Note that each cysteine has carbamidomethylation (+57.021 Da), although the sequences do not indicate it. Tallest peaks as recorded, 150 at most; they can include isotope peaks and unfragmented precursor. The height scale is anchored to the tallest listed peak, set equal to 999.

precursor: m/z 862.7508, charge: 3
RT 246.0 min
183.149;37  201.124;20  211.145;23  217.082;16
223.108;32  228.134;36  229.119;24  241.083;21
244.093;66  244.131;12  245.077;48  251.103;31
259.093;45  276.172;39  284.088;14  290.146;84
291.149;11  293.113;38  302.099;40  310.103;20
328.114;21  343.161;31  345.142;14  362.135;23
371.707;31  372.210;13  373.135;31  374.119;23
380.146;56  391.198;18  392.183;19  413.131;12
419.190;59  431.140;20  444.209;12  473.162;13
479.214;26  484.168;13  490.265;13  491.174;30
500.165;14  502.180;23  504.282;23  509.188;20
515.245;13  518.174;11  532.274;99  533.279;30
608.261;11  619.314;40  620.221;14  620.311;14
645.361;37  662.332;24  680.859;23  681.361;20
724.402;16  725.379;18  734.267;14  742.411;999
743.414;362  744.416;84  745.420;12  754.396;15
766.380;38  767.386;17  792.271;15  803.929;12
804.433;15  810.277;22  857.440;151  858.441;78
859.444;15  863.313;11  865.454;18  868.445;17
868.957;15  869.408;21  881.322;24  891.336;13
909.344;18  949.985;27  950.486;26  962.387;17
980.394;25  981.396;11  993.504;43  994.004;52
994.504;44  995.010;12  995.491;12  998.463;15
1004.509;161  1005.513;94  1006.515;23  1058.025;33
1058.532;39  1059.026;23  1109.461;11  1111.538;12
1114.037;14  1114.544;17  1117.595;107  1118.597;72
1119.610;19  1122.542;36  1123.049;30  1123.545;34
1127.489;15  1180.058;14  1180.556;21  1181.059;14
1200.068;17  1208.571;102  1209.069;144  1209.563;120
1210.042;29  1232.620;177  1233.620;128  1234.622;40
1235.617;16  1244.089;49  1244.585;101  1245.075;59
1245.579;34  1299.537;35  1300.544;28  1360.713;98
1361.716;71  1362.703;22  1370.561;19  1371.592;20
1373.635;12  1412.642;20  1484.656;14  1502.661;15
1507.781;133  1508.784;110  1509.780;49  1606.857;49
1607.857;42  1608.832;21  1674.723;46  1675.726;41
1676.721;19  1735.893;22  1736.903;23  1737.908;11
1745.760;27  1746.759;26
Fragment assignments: 290.146 y2 +DR, 419.190 y3 +E, 532.274 y4 +I, 645.361 y5 +I, 742.411 y6 +P, 371.707 y6^2, 857.440 y7 +D, 1004.509 y8 +F, 1117.595 y9 +L, 1232.620 y10 +D, 1360.713 y11 +K, 680.859 y11^2, 1507.781 y12 +F, 754.396 y12^2, 1606.857 y13 +V, 803.929 y13^2, 1735.893 y14 +E, 868.445 y14^2, 949.985 y15^2 +Y, 993.504 y16^2 +S, 1058.025 y17^2 +E, 1122.542 y18^2 +E, 1180.058 y19^2 +D, 1208.571 y20^2 +G, 1244.089 y21^2 +A, 228.134 b3 +VAG, 343.161 b4 +D, 980.394 b9, 515.245 y4-17, 724.402 y6-18, 725.379 y6-17, 1200.068 y20-17^2, 962.387 b9-18, 183.149 int(PI-28), 201.124 int(EV-28), 211.145 int(PI), 217.082 int(ES), 223.108 int(SY-28), 229.119 int(EV), 241.083 int(EE-18), 244.093 int(AGD), 244.131 int(KD), 245.077 int(DE), 251.103 int(SY), 259.093 int(EE), 276.172 int(FK), 284.088 int(GDE-18), 293.113 int(YE), 302.099 int(GDE), 362.135 int(ESY-18), 373.135 int(AGDE), 374.119 int(DEE), 380.146 int(ESY), 391.198 int(FKD), 392.183 int(YEV), 431.140 int(GDEE), 479.214 int(SYEV), 490.265 int(VFKD), 504.282 int(EVFK), 509.188 int(EESY), 291.149 y2 13C, 372.210 y6^2 13C, 533.279 y4 13C, 681.361 y11^2 13C, 743.414 y6 13C, 744.416 y6 13C2, 745.420 y6 13C3, 804.433 y13^2 13C, 858.441 y7 13C, 859.444 y7 13C2, 950.486 y15^2 13C, 981.396 b9 13C, 994.004 y16^2 13C, 994.504 y16^2 13C2, 995.010 y16^2 13C3, 1005.513 y8 13C, 1006.515 y8 13C2, 1058.532 y17^2 13C, 1059.026 y17^2 13C2, 1118.597 y9 13C, 1119.610 y9 13C2, 1123.049 y18^2 13C, 1123.545 y18^2 13C2, 1180.556 y19^2 13C, 1181.059 y19^2 13C2, 1209.069 y20^2 13C, 1209.563 y20^2 13C2, 1233.620 y10 13C, 1234.622 y10 13C2, 1235.617 y10 13C3, 1244.585 y21^2 13C, 1361.716 y11 13C, 1508.784 y12 13C, 1509.780 y12 13C2, 1607.857 y13 13C, 1736.903 y14 13C, 1737.908 y14 13C2
Possible identities: {"VAGDEESYEVFKDLFDPIIEDR": "confident, 99%"}
Modified residues: none | Formula: C116H172N26O41 | Mass error: +5.1 ppm | Share of listed intensity explained: 83% | Backbone bonds with an ion: 20 of 21 | Source protein: Creatine kinase B-type (CKB, P12277) | Position in protein: 75-96 | Measured neutral mass: 2585.231 Da

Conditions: Biological source: Homo sapiens. Recorded for this sample: material: colon mucosa biopsy (sigmoid); clinical group: healthy control; method: nanoLC C18, Q Exactive Plus, positive DDA, label-free. The experiment used HCD for fragmentation.